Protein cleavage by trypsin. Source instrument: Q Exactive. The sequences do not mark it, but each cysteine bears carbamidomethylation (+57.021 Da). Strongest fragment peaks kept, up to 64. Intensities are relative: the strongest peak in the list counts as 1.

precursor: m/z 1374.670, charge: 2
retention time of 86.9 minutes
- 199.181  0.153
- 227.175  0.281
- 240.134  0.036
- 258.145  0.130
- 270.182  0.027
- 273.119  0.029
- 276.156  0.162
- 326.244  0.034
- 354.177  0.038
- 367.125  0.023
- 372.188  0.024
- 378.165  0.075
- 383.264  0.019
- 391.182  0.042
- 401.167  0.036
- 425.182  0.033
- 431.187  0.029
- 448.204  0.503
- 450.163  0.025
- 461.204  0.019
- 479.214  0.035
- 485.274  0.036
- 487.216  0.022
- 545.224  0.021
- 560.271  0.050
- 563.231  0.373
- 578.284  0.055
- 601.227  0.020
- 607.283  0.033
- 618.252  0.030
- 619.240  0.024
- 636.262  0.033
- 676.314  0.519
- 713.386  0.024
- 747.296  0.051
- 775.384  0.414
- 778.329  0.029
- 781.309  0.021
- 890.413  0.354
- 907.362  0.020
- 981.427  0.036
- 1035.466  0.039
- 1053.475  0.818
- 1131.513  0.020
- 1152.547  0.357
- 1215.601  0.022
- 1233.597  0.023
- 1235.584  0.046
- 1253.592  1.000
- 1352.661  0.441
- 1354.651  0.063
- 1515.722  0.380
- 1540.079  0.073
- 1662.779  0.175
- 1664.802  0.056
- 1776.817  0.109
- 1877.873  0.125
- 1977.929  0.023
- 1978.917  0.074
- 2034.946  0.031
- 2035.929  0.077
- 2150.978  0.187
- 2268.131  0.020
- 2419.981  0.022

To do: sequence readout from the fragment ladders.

The precursor m/z of 1374.670 at charge 2+ translates to a neutral mass of 2747.325 Da.

Series: y; read from: C-terminus; start: water plus a proton (19.018):
y2 276.156: +257.138 = a gap that may be E + K, or R + T (this step gives no order)
y3 391.182: +115.026 = D
y4 448.204: +57.022 = G
y5 563.231: +115.027 = D
y6 676.314: +113.083 = L/I
y7 775.384: +99.070 = V
y8 890.413: +115.029 = D
y9 1053.475: +163.062 = Y
y10 1152.547: +99.072 = V
y11 1253.592: +101.045 = T
y12 1352.661: +99.069 = V
y13 1515.722: +163.061 = Y
y14 1662.779: +147.057 = F
y15 1776.817: +114.038 = N
y16 1877.873: +101.056 = T
y17 1978.917: +101.044 = T
y19 2150.978: +172.061 = a gap that may be D + G (this step gives no order)
From the last y ion to the intact peptide (MH+): 597.35 = residues not identified by this step

b ions: N-terminus first, starting mass one proton (1.007):
b2 227.175: +226.168 = a gap consistent with L/I + L/I
b3 326.244: +99.069 = V
b4 383.264: +57.020 = G
b ion 713.386: +330.122 = residues not identified by this step

Given the precursor mass, the b ion at 383.264 and the y ion at 2150.978 break bonds that are 215.10 apart: a gap that may be N + T, or Q + S (this step gives no order)
Given the precursor mass, the b ion at 713.386 and the y ion at 2150.978 break bonds that are 115.02 apart: a gap consistent with D
Given the precursor mass, the b ion at 713.386 and the y ion at 1978.917 break bonds that are 57.04 apart: G

So far the sequence reads <226.168>VG<215.10><115.02>GTTNFYVTVYDVLDGD<257.138>, with masses in place of the unread parts. L stands for leucine or isoleucine, which have the same mass.

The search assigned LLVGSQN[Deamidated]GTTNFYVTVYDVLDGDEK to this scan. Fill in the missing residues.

LL accounts for the 226.168 gap (calc. 226.168).
SQ accounts for the 215.10 gap (calc. 215.091).
N[Deamidated] accounts for the 115.02 gap (calc. 115.027).
EK accounts for the 257.138 gap (calc. 257.138).
Calculated mass 2747.318 Da; observed 2747.325 Da.

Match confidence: very strong, 99%
Interpreted peaks:
ion	m/z
y(11)	1253.592
y(9)	1053.475
y(6)	676.314
y(4)	448.204
y(12)	1352.661
y(7)	775.384
y(13)	1515.722
y(5)	563.231
y(10)	1152.547
y(8)	890.413
b(2)	227.175
y(19)	2150.978
y(14)	1662.779
y(2)	276.156
a(2)	199.181
y(2)-H2O	258.145
y(16)	1877.873
y(15)	1776.817
int. VYD	378.165
y(17)	1978.917
y(11)-H2O	1235.584
y(3)	391.182
y(9)-H2O	1035.466
int. LDGD	401.167
int. TVYD	479.214
b(3)	326.244
int. NFY	425.182
int. GSQ	273.119
int. LVG	270.182
int. VGSQ	372.188
b(7)	713.386
b(12)-H2O	1215.601
y(5)-H2O	545.224
y(20)-NH3^2	1131.513
b(4)	383.264